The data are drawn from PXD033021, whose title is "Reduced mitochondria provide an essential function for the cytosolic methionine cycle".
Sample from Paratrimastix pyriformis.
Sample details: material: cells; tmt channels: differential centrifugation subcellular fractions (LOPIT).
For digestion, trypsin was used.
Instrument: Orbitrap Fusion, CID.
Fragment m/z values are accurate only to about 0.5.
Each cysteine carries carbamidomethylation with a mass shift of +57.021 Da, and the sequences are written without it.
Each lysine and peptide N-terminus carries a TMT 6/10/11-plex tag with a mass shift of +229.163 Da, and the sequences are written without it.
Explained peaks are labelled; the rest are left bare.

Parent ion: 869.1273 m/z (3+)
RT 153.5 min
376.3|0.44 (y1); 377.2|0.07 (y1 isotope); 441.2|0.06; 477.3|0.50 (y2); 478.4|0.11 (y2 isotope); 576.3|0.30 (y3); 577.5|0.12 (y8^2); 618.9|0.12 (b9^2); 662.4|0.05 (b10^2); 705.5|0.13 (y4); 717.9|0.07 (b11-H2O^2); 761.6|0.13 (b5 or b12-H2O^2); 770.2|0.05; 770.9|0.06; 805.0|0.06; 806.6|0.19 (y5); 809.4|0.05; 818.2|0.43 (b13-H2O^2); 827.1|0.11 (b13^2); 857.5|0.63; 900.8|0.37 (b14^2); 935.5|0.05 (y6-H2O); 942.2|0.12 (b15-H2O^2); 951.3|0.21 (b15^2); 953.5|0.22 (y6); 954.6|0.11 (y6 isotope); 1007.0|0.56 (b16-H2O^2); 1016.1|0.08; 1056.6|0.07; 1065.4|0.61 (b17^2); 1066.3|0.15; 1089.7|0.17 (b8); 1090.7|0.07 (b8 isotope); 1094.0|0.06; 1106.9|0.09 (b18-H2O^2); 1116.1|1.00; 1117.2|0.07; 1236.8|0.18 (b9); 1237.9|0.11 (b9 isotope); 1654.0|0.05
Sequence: SIDDTNTLFSESLFTEVTK - confident
PTMs: only the fixed ones
Formula: C110[13C]8H187N23[15N]2O40
Monoisotopic mass: 2604.3576 Da
Precursor error: +0.9 ppm
Bond coverage: 10 of 18
Protein match: NAD-dependent epimerase/dehydratase family protein (PAPYR_2414, A0ABQ8USP5)
Species: Paratrimastix pyriformis
Neutral mass: 2604.360 Da
Order not shown by the fragments: S1-L8, S12-L13